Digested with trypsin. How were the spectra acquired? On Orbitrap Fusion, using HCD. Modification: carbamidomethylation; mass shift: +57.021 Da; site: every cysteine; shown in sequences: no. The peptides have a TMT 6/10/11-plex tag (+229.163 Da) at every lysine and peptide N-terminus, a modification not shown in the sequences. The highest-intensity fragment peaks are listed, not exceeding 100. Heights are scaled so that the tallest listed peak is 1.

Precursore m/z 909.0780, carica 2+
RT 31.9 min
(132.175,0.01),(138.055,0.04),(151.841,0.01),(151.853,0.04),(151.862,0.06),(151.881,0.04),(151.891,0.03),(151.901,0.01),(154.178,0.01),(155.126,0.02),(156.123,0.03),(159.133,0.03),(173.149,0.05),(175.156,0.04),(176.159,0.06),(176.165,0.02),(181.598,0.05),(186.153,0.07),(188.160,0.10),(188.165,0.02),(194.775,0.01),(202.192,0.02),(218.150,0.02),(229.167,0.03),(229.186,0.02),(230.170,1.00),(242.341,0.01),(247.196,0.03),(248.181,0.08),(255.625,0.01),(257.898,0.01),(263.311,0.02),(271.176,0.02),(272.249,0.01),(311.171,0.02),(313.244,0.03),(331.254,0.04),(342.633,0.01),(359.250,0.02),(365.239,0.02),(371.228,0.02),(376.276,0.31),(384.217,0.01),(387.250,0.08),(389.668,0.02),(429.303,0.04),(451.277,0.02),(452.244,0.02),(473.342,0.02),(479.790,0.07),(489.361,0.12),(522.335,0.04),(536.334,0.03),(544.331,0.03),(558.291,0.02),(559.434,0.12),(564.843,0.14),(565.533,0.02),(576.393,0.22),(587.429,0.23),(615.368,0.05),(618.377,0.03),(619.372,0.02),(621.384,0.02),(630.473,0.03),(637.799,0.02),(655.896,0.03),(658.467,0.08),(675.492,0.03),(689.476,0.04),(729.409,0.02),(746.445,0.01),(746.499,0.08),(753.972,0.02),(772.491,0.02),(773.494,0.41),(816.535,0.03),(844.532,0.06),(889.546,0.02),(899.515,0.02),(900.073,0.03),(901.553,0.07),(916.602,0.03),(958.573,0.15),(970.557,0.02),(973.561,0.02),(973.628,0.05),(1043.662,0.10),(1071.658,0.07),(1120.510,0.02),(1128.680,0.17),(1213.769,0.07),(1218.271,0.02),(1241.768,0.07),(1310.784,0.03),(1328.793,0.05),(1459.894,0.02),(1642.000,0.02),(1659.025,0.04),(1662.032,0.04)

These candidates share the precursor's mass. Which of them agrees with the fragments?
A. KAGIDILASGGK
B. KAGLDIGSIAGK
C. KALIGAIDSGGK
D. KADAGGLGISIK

D, i.e. KADAGGLGISIK.

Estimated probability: 0.99
Annotation: y1 (376.276), y2 (489.361), y3 (576.393), y4 (689.476), y5 (746.499), y7 (916.602), y8 (973.628), b1 (587.429), b2 (658.467), b3 (773.494), b4 (844.532), b5 (901.553), b6 (958.573), b6²⁺ (479.790), b7 (1071.658), b7²⁺ (536.334), b8 (1128.680), b8²⁺ (564.843), b9 (1241.768), b9²⁺ (621.384), b10 (1328.793), y1-NH3 (359.250), b10-H2O (1310.784), b10-H2O²⁺ (655.896), a1 (559.434), a2 (630.473), a4 (816.535), a7 (1043.662), a9 (1213.769), p-H2O²⁺ (900.073), internal-LGIS (371.228), cleaved tag (230.170)